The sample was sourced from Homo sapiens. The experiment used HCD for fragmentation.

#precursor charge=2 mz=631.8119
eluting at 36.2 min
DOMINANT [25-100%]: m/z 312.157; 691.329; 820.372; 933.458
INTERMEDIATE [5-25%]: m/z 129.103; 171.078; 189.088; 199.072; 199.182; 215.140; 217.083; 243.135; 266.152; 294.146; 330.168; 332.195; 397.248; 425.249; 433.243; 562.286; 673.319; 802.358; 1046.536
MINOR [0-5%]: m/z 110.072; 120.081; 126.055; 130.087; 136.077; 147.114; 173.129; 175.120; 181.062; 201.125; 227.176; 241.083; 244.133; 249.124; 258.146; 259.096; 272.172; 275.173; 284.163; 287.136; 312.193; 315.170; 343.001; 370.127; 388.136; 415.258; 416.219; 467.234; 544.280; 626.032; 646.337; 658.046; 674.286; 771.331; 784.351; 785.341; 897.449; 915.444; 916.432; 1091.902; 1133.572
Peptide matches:
* ESLIEEETGQK	99%
Calculated monoisotopic mass: 1261.6038 Da | Precursor mass error: +4.3 ppm | Share of listed intensity explained: 84%
Matched peaks: 129.103 y1-H2O; 130.087 y1-NH3; 147.114 y1; 173.129 int. SL-CO; 189.088 a2; 199.072 b2-H2O; 199.182 int. LI-CO; 201.125 int. SL; 215.140 int. IE-CO; 217.083 b2; 227.176 int. LI; 241.083 int. EE-H2O; 243.135 int. IE; 258.146 y2-NH3; 259.096 int. EE; 275.173 y2; 287.136 int. TGQ; 312.157 b3-H2O; 315.170 y3-NH3; 330.168 b3; 332.195 y3; 370.127 int. EEE-H2O; 388.136 int. EEE; 416.219 y4-NH3; 433.243 y4; 467.234 y8++; 544.280 y5-H2O; 562.286 y5; 673.319 y6-H2O; 691.329 y6; 802.358 y7-H2O; 820.372 y7; 915.444 y8-H2O; 916.432 y8-NH3; 933.458 y8; 1046.536 y9; 1133.572 y10